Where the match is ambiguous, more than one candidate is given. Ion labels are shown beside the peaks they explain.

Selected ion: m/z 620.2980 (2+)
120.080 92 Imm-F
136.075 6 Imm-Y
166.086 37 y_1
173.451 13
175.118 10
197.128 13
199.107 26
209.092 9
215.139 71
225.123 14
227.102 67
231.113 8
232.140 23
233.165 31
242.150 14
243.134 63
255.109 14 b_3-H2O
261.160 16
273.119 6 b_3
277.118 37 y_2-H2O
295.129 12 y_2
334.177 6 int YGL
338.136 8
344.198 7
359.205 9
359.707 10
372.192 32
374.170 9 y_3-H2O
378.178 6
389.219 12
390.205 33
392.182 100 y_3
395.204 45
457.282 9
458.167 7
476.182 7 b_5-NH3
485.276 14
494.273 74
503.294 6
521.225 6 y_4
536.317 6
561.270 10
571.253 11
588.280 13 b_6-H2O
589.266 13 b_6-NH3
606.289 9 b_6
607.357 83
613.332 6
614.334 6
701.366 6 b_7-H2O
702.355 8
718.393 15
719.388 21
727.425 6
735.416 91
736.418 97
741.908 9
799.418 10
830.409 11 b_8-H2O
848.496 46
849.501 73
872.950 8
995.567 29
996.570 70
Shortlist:
#1 NGTYGLIEPEF (prob. 0.99)
Calculated mass: 1238.5819 Da
Mass error: -0.4 ppm
Bonds covered: 6 of 10
Stretches of unproven order: N1-T3, Y4-L6
Probable second peptide in the scan: ELFLQIVYGR (2+), giving y_1 at 175.118; y_2 at 232.140; b_2 at 243.134; b_3 at 390.205; y_3 at 395.204; y_4 at 494.273; y_5 at 607.357; y_6 at 735.416; y_7 at 848.496; y_8 at 995.567

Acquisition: The sample was digested using trypsin. The mass spectrometer used for acquisition was Orbitrap Fusion.